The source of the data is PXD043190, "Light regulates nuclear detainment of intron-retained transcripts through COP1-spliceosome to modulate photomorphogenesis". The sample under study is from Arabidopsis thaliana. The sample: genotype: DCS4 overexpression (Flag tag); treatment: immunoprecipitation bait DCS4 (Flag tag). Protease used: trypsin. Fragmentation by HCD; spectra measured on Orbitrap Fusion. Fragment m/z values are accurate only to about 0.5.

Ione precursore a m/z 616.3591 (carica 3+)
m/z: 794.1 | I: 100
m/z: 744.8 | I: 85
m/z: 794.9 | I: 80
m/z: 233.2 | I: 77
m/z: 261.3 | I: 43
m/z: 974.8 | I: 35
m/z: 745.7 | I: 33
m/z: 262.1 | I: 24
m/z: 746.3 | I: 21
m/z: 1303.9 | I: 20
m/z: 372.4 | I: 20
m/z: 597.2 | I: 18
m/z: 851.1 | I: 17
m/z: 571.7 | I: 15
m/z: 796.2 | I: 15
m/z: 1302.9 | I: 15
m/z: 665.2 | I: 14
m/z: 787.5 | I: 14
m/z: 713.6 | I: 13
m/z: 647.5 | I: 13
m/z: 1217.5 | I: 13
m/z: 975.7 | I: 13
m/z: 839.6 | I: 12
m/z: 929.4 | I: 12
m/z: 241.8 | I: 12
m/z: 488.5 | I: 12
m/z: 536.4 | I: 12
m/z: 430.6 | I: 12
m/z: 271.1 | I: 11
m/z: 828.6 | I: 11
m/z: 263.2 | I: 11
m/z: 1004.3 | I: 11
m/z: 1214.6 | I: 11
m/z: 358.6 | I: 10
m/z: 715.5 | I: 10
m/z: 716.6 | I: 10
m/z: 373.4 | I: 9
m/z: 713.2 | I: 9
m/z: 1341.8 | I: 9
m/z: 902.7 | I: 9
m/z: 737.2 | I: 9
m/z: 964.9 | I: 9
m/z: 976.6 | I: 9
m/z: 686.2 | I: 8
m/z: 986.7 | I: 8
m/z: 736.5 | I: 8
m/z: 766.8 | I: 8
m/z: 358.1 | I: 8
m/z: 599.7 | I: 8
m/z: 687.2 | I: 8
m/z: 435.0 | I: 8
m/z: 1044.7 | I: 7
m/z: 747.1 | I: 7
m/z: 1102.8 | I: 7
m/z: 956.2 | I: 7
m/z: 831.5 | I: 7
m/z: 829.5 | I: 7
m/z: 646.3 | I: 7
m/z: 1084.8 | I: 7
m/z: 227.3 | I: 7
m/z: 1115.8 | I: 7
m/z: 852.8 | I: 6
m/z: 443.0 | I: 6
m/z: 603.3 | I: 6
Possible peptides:
- FLVGGASLKPEFIDIIK: 99%
Elemental formula: C89H143N19O23 | Monoisotopic mass: 1846.0604 Da | Explained intensity: 38% | Bond coverage: 6 of 16 | Protein: Triosephosphate isomerase, cytosolic (CTIMC, P48491) | Precursor neutral mass: 1846.055 Da | Cleavage: one end was not made by the enzyme
Ions assigned: y4 488.5, y8 974.8, y9 +K 1102.8, y11 +SL 1302.9, y14++ +GGA 744.8, y15++ +V 794.1, b2 +FL 261.3, y9-H2O 1084.8, y10-H2O++ 599.7, b13-H2O 1341.8, a2 233.2, y8 isotope 975.7